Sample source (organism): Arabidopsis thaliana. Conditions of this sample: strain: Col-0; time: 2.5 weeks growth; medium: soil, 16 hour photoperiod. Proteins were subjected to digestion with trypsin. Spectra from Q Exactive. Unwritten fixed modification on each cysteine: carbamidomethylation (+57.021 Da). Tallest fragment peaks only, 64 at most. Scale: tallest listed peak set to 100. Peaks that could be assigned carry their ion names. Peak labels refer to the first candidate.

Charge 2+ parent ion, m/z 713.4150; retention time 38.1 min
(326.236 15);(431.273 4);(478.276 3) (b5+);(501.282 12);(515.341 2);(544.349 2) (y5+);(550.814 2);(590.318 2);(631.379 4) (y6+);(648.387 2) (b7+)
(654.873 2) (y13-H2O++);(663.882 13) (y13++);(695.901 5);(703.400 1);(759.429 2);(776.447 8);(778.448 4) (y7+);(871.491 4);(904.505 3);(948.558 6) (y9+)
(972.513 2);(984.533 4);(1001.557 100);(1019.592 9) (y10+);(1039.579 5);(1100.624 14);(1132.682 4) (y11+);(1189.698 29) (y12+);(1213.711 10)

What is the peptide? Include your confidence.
{"VHGLAGIFSLGLNK": "99%"}
Further peaks fit a co-eluting peptide: VFVGLPTTGGVAPAPAIAATEAK [z=3] - y6+ 590.318, y7+ 703.400, y9+ 871.491, y11+ 1039.579